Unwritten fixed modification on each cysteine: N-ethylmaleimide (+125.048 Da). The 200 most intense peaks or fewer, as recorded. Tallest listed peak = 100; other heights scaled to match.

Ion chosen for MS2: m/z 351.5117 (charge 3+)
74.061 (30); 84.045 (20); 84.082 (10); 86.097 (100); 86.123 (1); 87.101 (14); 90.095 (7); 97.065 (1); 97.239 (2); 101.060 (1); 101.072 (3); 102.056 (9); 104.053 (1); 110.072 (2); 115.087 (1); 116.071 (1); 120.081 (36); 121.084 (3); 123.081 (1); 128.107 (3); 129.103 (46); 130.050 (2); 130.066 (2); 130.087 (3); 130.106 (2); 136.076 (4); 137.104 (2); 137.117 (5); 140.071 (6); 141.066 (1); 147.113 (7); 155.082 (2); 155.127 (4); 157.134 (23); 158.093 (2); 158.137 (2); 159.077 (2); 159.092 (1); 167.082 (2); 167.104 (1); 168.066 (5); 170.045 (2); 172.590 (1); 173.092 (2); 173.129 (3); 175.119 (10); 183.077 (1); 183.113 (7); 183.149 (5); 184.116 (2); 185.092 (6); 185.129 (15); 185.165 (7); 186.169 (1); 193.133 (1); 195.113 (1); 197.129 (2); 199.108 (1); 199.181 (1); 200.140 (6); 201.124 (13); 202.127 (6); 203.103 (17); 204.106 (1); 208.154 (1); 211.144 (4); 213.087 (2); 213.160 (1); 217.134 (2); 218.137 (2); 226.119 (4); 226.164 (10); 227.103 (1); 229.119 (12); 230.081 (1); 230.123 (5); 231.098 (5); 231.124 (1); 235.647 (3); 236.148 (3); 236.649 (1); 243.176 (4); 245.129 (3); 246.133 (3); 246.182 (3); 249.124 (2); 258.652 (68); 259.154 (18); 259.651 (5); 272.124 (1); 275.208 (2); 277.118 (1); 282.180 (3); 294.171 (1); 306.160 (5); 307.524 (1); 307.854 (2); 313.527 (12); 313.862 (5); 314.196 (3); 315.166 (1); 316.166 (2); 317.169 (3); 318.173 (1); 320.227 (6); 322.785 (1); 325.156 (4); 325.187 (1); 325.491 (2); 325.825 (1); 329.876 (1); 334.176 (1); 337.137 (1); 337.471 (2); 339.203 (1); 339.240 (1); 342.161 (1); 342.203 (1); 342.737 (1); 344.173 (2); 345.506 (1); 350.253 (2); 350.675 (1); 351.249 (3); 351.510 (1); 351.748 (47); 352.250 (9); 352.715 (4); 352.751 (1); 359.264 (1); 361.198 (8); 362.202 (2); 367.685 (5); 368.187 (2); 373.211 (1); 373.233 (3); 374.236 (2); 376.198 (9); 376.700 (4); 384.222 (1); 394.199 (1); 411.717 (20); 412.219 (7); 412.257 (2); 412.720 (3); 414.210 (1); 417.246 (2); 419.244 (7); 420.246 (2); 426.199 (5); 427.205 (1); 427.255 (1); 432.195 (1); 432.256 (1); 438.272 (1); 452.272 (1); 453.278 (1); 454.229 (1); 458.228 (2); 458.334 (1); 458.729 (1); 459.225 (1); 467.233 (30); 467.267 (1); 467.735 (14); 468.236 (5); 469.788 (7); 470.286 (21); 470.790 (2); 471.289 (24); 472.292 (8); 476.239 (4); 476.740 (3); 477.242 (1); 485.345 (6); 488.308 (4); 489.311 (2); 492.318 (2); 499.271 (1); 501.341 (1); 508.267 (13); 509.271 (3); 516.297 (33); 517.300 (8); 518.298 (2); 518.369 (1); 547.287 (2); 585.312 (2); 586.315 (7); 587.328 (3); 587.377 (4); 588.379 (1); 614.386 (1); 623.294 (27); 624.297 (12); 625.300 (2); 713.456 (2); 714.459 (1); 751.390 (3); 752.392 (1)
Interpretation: TEAKDFWR
Assignment confidence: 99%
Next best: none found
Mods: none; Formula: C48H69N13O14; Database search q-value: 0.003; Neutral mass: 1051.513 Da; Order not shown by the fragments: none
Peak identities:
ion	m/z
immonium F	120.081
a1	74.061
y7-H2O 2+	467.233
y4	623.294
immonium E-H2O	84.045
y6 2+	411.717
a2	203.103
y7-H2O 2+ iso1	467.735
y3	508.267
y4 iso1	624.297
immonium K-NH3	84.082
y1	175.119
y5 2+	376.198
immonium E	102.056
y2	361.198
y6 2+ iso1	412.219
y7-H2O 2+ iso2	468.236
b2	231.098
y5-NH3 2+	367.685
y5 2+ iso1	376.700
y7 2+	476.239
y3 iso1	509.271
immonium F iso1	121.084
y7 2+ iso1	476.740
y6 2+ iso2	412.720
y5	751.390
y2 iso1	362.202
b2-H2O	213.087
y1-NH3	158.093
y5-NH3 2+ iso1	368.187
y4 iso2	625.300
y2-NH3	344.173
immonium W	159.092
a2 iso1	204.106
y2-NH3 2+	172.590
y5 iso1	752.392
y7 2+ iso2	477.242
int. AKD	315.166
prec-H2O 3+	345.506
prec 3+	351.510

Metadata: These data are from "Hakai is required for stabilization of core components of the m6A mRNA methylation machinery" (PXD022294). The sample analysed here came from Drosophila melanogaster. Sample details: strain: S2R+; material: cells; silac mix: Hakai knockdown (heavy) vs lacZ control knockdown (light), forward. Digestion protease: trypsin. Fragmentation was carried out by HCD, with Q Exactive Plus as the instrument.